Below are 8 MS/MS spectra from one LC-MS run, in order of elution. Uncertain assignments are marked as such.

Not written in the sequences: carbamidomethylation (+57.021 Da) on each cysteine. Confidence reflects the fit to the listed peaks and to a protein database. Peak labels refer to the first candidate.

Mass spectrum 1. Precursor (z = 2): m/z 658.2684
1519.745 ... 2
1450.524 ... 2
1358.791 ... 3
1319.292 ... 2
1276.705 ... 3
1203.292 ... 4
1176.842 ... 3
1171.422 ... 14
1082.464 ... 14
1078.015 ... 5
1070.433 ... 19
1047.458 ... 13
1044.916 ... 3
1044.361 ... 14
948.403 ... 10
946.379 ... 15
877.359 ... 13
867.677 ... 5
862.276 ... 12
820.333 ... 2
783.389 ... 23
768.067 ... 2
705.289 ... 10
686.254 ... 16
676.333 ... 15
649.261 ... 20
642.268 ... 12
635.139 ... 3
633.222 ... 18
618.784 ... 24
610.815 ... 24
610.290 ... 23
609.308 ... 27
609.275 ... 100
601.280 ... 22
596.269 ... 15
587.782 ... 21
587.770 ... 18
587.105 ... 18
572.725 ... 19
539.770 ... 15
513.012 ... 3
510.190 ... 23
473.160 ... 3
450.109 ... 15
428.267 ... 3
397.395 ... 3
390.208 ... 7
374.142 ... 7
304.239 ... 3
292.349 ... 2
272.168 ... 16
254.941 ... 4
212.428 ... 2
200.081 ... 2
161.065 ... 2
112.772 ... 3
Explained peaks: -
Top hit: unknown
Observed mass: 1314.522 Da

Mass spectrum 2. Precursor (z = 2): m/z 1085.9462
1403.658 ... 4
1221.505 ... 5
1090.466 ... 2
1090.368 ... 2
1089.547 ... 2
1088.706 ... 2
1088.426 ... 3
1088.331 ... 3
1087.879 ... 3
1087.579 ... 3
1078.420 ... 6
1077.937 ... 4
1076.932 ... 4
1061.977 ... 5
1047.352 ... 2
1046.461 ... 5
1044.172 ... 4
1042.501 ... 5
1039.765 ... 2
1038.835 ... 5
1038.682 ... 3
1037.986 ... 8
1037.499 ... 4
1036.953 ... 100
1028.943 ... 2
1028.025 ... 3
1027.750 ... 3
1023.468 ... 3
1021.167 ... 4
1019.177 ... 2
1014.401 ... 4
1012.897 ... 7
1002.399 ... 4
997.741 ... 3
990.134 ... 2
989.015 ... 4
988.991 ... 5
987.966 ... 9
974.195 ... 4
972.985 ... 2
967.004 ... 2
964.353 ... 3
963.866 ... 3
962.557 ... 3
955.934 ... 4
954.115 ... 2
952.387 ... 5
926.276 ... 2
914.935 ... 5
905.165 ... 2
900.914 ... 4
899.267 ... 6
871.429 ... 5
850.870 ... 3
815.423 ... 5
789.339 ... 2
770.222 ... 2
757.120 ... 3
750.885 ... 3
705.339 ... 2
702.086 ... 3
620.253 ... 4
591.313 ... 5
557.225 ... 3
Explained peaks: -
Top hit: no reliable match
Observed mass: 2169.878 Da

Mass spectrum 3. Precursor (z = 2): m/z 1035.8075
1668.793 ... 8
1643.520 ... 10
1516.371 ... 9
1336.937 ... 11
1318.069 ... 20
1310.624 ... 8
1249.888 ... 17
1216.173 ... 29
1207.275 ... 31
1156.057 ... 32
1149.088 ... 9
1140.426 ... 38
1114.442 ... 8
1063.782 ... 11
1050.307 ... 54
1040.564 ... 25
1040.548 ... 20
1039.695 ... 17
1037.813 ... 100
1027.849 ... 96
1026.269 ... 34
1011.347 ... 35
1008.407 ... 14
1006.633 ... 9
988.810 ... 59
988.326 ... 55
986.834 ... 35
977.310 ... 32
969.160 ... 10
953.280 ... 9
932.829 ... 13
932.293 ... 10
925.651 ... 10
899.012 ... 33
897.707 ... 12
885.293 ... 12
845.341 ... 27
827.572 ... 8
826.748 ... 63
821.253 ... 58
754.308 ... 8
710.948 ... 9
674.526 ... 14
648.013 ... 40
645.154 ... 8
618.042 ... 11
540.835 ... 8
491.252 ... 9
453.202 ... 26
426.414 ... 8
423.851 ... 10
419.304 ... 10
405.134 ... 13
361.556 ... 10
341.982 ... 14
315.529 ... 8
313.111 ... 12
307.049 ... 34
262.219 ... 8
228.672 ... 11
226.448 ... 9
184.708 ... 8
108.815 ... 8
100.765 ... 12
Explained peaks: -
Top hit: unassigned
Observed mass: 2069.600 Da

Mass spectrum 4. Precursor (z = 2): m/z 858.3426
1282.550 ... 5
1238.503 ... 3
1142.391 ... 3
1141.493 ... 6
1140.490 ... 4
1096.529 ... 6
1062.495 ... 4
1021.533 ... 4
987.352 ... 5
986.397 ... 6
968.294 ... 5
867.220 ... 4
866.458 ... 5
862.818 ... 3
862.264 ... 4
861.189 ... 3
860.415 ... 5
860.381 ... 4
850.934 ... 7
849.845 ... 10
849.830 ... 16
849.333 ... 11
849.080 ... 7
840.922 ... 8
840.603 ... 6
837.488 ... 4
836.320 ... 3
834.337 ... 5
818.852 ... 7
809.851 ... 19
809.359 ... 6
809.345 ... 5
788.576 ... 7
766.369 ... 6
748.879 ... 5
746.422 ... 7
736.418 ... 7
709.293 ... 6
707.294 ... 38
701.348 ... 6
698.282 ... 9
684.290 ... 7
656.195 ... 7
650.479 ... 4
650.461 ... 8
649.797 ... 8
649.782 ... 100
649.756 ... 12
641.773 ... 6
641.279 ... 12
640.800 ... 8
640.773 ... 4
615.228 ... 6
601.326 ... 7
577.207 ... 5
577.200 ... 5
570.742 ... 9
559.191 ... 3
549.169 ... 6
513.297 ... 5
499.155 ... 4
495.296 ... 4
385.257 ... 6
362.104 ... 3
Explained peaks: -
Top hit: unassigned
Observed mass: 1714.671 Da

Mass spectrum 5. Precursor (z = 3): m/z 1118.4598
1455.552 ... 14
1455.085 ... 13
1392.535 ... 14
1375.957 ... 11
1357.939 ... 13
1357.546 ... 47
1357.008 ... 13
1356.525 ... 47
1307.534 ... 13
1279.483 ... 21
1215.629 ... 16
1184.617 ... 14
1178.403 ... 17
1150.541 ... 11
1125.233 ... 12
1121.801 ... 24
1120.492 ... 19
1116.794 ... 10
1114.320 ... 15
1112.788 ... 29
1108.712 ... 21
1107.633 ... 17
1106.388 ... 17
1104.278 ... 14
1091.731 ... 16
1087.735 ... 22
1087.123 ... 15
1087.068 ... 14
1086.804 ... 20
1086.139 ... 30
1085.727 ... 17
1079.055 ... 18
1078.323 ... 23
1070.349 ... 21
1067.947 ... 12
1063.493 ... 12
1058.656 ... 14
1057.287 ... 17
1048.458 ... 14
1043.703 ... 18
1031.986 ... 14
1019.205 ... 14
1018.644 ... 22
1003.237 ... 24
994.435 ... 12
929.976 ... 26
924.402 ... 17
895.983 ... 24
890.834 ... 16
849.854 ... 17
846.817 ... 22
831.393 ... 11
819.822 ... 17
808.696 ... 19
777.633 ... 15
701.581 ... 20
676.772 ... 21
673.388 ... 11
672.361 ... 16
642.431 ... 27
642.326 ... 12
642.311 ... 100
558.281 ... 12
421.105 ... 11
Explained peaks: 642.311 y6; 672.361 b7; 819.822 y14-H2O++; 1048.458 y9; 1112.788 precursor-NH3+++; 1178.403 y20++; 1184.617 b12; 1307.534 b24-H3PO4++; 1356.525 b24++
Top hit: ITETGAVKPTGECS(+79.97)GEQS(+79.97)PDTNYEPPGEDK [20%] / ITETGAVKPTGECSGEQS(+79.97)PDT(+79.97)NYEPPGEDK [20%] / ITETGAVKPTGECSGEQS(+79.97)PDTNY(+79.97)EPPGEDK [10%]
Observed mass: 3352.358 Da

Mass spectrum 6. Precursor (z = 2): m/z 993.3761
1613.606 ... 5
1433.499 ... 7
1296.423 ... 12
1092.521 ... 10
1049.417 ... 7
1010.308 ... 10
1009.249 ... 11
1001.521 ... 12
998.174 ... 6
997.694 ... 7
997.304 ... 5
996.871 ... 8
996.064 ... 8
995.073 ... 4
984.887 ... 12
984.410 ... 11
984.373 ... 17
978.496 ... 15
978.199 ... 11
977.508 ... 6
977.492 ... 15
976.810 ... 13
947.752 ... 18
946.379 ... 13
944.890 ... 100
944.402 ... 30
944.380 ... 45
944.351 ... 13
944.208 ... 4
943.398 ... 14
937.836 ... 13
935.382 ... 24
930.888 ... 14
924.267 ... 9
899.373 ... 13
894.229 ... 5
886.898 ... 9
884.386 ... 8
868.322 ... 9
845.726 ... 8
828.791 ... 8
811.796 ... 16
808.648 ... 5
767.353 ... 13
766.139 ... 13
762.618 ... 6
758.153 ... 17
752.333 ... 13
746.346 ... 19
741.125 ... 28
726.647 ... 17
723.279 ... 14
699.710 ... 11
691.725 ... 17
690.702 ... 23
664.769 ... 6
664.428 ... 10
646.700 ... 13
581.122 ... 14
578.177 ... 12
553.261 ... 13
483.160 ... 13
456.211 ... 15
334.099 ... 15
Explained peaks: 553.261 y4; 581.122 b6-H3PO4; 746.346 y13-H3PO4++; 766.139 b7; 767.353 y6; 894.229 b8; 944.380 precursor-H3PO4++; 977.492 y8; 978.496 y8 iso1; 984.373 precursor-H2O++; 1009.249 b9; 1092.521 y9; 1433.499 b13
Top hit: GGS(+79.97)DDS(+79.97)SKDPIDVNYEK [75%] / GGS(+79.97)DDSS(+79.97)KDPIDVNYEK [10%]
Protein's organism: Homo sapiens
Observed mass: 1984.738 Da

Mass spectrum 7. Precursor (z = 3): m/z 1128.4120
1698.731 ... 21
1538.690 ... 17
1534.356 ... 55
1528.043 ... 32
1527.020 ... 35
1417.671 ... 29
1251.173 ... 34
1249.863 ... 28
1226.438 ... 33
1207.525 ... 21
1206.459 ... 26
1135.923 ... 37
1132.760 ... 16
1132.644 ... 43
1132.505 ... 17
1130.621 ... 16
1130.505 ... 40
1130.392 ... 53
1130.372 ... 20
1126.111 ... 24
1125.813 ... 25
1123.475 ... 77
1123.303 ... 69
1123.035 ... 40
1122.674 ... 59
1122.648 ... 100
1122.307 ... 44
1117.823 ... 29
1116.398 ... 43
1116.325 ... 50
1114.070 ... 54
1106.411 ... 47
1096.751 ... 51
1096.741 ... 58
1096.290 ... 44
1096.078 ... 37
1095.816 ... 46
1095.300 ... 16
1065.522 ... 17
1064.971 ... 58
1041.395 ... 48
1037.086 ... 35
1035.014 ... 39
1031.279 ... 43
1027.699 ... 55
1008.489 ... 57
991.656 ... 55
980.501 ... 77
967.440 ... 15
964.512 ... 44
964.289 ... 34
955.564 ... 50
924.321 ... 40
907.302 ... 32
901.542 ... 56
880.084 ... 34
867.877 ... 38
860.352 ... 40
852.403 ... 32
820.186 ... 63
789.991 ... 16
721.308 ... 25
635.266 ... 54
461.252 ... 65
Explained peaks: -
Top hit: unknown
Observed mass: 3382.214 Da

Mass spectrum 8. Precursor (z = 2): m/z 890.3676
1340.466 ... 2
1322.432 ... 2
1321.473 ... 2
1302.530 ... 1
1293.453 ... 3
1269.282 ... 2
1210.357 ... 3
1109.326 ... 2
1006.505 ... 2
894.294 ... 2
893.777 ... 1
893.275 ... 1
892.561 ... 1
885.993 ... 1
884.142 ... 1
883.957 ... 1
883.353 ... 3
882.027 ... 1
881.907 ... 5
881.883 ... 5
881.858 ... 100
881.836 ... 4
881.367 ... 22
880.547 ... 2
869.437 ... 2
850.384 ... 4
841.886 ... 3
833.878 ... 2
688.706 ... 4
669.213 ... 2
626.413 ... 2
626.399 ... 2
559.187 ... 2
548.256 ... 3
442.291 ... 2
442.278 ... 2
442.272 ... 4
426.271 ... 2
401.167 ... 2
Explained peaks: 442.278 y4; 626.399 y6; 669.213 b4-H2O; 869.437 y7; 881.367 precursor-H2O++; 881.858 precursor-NH3++; 894.294 b6-NH3; 1006.505 y8
Top hit: QWY(+79.97)ESHY(+79.97)ALPLGR [50%] / QWYES(+79.97)HY(+79.97)ALPLGR [40%]
Protein's organism: Homo sapiens
Observed mass: 1778.721 Da

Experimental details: Organism: Homo sapiens. Recorded for this sample: strain: HEK293T; material: cell lysate; extract: TiO2 phosphopeptide enrichment. The protein sample was treated with trypsin for digestion.